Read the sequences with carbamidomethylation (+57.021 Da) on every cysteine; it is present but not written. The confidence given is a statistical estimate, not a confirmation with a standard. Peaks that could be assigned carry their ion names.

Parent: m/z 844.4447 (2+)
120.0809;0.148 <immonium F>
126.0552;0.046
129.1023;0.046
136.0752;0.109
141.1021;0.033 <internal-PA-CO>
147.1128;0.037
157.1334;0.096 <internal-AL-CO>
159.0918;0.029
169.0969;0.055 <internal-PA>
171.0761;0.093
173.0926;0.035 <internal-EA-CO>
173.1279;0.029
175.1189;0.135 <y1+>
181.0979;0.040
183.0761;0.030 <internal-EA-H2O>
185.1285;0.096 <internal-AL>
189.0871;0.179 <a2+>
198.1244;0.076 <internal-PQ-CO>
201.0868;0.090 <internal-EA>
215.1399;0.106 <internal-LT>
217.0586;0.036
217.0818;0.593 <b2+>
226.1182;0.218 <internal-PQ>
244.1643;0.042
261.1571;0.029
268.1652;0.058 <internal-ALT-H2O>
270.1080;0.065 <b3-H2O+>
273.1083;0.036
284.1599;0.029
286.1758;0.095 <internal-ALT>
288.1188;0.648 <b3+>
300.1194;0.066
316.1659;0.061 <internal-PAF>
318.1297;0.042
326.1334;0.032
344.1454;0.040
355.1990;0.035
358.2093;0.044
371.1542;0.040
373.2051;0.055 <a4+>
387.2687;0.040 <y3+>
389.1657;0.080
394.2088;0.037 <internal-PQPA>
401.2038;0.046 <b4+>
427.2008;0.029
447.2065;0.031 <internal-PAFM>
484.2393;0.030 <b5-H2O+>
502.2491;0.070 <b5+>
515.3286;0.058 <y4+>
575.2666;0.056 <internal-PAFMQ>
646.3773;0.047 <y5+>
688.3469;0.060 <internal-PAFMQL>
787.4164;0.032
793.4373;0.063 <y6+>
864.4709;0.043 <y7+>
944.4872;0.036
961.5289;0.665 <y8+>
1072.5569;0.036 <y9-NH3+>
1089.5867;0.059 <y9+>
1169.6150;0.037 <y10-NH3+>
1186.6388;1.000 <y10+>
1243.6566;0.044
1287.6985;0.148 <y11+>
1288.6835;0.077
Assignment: SEALTPQPAFMQLVR - 0.99
Elemental formula: C75H122N20O22S
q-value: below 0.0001
From protein: Penicillin-binding protein 1B (mrcB, B4EUE0)
Protein positions: 357-371

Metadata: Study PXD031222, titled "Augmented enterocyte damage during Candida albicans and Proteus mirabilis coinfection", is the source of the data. The study covers Candida albicans and Proteus mirabilis HI4320. Experimental condition: strain: HI4320; medium: KBM cell culture medium; treatment: none (unconditioned medium); time: 5 h. Peptides were produced with trypsin as the protease. Acquisition instrument: Q Exactive HF.